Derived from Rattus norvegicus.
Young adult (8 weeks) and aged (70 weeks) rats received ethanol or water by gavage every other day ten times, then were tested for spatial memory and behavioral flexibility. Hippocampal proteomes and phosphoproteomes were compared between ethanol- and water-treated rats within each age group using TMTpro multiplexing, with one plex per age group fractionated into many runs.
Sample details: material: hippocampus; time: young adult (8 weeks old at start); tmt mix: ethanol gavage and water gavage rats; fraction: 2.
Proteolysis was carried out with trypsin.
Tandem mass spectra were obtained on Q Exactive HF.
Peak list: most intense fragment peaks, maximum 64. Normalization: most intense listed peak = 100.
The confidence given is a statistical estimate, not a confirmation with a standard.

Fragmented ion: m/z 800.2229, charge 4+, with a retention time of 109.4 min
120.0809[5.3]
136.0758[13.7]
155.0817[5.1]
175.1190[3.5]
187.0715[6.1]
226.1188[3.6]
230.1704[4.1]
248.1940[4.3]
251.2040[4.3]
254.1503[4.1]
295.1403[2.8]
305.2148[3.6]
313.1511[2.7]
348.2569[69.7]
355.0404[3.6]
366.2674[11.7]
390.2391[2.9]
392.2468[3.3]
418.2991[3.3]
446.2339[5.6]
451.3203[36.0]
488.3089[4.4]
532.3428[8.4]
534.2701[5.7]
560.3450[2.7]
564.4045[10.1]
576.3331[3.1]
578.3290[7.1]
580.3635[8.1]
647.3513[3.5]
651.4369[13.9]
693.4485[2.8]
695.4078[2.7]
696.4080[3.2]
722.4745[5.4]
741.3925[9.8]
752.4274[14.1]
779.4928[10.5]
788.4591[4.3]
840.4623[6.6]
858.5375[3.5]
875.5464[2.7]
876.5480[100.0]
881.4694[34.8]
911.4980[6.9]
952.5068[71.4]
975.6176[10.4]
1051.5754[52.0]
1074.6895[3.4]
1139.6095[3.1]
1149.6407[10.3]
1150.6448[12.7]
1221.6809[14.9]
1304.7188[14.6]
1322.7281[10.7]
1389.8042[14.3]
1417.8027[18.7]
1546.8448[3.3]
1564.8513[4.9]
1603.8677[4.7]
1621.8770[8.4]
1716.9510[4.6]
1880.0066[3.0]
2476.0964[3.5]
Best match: [TMTpro]-NLYGEAVVATLEGLYLLVVPGASIK[TMTpro]
Confidence: 98%
Competing matches: nothing close
Mods: a TMTpro tag on the N-terminus and a TMTpro tag on K25 | Monoisotopic mass: 3196.8608 Da | Precursor error: +0.5 ppm | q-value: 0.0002 | Species: Rattus norvegicus | Measured neutral mass: 3196.862 Da
Fragment ions:
136.0758	Y immonium
155.0817	PG internal
187.0715	GE internal
226.1188	PGA internal
254.1503	VPG internal
305.2148	intact tag
313.1511	PGAS internal
390.2391	LYL internal
451.3203	y1
488.3089	y7++
532.3428	b2
564.4045	y2
651.4369	y3
695.4078	b3
722.4745	y4
752.4274	b4
779.4928	y5
858.5375	y6-H2O
876.5480	y6
881.4694	b5
952.5068	b6
975.6176	y7
1051.5754	b7
1074.6895	y8
1150.6448	b8
1221.6809	b9
1304.7188	b10-H2O
1322.7281	b10
1417.8027	b11-H2O
1546.8448	b12-H2O
1564.8513	b12
1603.8677	b13-H2O
1621.8770	b13
1716.9510	b14-H2O
1880.0066	b15-H2O